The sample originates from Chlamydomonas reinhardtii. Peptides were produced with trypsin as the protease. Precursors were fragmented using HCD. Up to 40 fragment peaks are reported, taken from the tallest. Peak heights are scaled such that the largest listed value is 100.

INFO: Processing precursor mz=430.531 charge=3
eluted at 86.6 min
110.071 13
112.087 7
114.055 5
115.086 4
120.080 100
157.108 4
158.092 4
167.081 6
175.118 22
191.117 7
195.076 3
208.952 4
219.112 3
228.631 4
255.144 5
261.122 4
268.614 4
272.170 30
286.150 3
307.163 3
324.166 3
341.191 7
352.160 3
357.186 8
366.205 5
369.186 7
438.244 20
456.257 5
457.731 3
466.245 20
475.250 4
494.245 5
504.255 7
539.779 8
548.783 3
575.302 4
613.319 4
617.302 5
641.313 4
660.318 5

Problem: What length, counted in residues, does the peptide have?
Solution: A total of 10 residues.

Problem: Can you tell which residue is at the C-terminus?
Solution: The residue is arginine (R).

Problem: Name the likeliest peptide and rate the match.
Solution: [+42.0106]-AFAERHPS[+79.9663]PR (secure)

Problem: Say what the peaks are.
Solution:
immonium H: 110.071
immonium R-NH3: 112.087
b1: 114.055
immonium F: 120.080
y1-H2O: 157.108
y1-NH3: 158.092
y1: 175.118
internal FA-CO: 191.117
internal FA: 219.112
y2-NH3: 255.144
b2: 261.122
y4^2+: 268.614
y2: 272.170
internal ER: 286.150
y3-H3PO4: 341.191
internal AER: 357.186
y6-H3PO4^2+: 366.205
y4-H3PO4: 438.244
y8-H3PO4^2+: 466.245
internal AERH: 494.245
internal FAER: 504.255
y9-H3PO4^2+: 539.779
y5-H3PO4: 575.302
b5: 617.302

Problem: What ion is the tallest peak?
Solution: The m/z 120.080 peak is immonium F, meaning the immonium ion of phenylalanine.

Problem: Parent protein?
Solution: Cyclic nucleotide-binding domain-containing protein (CHLRE_16g674550v5, A0A2K3CVH6), residues 2 to 11.

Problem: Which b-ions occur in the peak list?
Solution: b1, b2 and b5.